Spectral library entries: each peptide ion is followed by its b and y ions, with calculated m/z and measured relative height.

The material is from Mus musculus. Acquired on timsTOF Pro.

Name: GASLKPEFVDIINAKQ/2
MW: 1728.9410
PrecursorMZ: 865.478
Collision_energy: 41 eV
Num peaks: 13
329.182 86 b4
346.208 86 y3
457.277 42 b5
460.251 87 y4
554.330 44 b6
573.336 61 y5
686.420 97 y6
801.446 90 y7
830.441 79 b8
900.515 31 y8
929.509 77 b9
1044.536 100 b10
1047.583 29 y9

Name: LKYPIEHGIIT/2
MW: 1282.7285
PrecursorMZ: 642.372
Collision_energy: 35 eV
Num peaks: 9
405.250 80 b3
502.302 36 b4
540.314 53 y5
615.386 35 b5
669.357 45 y6
782.441 24 y7
879.493 77 y8
881.488 20 b7
1042.557 100 y9

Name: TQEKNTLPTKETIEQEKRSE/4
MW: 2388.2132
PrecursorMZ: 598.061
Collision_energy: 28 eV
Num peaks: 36
351.674 20 b6++
359.156 11 b3
388.698 9 y6++
391.194 13 y3
408.217 10 b7++
453.220 11 y7++
456.743 13 b8++
487.251 13 b4
507.267 5 b9++
509.762 7 y8++
519.289 20 y4
560.286 9 y9++
571.314 4 b10++
601.294 10 b5
624.807 25 y10++
635.836 3 b11++
648.331 13 y5
686.359 9 b12++
688.854 8 y11++
702.342 43 b6
739.378 27 y12++
742.901 7 b13++
776.390 17 y6
787.905 100 y13++
807.423 10 b14++
815.426 44 b7
844.447 6 y14++
871.452 4 b15++
894.971 7 y15++
905.432 10 y7
912.479 4 b8
935.973 4 b16++
951.992 6 y16++
1013.526 3 b9
1016.039 4 y17++
1018.516 4 y8